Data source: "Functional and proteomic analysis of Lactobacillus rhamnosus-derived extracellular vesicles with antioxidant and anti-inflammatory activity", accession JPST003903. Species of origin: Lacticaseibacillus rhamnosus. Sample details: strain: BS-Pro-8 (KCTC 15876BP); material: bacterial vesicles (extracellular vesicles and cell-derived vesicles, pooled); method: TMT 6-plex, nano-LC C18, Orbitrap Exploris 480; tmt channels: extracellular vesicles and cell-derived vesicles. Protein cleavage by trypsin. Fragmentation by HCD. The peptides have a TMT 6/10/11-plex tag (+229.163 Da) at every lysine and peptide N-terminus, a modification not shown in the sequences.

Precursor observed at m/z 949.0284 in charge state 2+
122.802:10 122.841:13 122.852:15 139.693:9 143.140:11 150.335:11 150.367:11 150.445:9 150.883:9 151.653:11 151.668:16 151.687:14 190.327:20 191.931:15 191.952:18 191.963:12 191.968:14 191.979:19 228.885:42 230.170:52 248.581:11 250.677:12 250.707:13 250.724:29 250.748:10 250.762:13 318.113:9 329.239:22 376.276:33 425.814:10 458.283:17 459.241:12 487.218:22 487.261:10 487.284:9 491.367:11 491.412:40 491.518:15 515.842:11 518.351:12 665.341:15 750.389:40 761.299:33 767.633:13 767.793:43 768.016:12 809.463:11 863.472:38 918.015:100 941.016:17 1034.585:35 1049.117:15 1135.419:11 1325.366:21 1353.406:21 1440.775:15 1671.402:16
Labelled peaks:
tag ion 230.170
b4 750.389
b5 863.472
y7 1034.585
y1 376.276
b1 329.239
b2 458.283
y3 518.351
Leading candidate: VEYELPQYQAAK
Reliability: 99%
Formula: C82[13C]8H139N17[15N]2O25; Error: +1.3 ppm; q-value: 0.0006; Protein: ATP-dependent helicase/nuclease subunit A (addA, A0AAP7FZ32)